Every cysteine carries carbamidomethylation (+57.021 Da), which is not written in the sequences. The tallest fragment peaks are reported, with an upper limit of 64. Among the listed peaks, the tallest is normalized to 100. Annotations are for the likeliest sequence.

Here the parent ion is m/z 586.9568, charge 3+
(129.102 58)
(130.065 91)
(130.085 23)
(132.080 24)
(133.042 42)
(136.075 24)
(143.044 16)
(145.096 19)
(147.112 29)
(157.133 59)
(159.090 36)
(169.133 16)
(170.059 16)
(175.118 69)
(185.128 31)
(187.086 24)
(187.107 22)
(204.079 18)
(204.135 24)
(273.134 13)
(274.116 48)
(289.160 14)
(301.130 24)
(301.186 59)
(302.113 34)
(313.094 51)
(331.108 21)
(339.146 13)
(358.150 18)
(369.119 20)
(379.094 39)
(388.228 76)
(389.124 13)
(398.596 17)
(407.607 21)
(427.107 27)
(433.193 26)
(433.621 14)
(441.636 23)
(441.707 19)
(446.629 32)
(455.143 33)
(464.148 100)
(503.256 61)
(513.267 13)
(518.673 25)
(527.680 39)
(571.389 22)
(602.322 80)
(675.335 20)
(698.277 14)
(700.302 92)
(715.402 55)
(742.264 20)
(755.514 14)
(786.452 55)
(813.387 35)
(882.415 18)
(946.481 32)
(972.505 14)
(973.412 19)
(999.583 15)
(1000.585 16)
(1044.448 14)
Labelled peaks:
175.118 y1
289.160 y2
388.228 y3
503.256 y4
602.322 y5
715.402 y6
786.452 y7
946.481 y8
301.130 b2
358.150 b3
700.302 b6
813.387 b7
973.412 b8
1044.448 b9
273.134 a2
133.042 imm. C(cam)
136.075 imm. Y
Putative IDs:
* HYGLDNLCAIVDVNR (0.99)
Modifications: only the fixed ones | Chemical formula: C75H119N23O24S | Monoisotopic mass: 1757.8519 Da | Intensity explained: 35% | Bond coverage: 11 of 14 | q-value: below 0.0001 | Protein: Transketolase (Tktl, A0A0K2GG43) | Order not shown by the fragments: H1-Y2, L4-N6

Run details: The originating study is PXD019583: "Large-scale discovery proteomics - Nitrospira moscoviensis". The sample was taken from Nitrospira moscoviensis. Experimental condition: run type: fraction series; strain: M-1; genome: NZ_CP011801.1; material: cells; medium: NOB mineral salts medium with nitrite; setting: membrane bioreactor, steady state; extract: soluble protein fraction, high pH reversed-phase fractionated; fraction: high pH fraction 8. Enzyme used for proteolysis: trypsin. Measured on Q Exactive.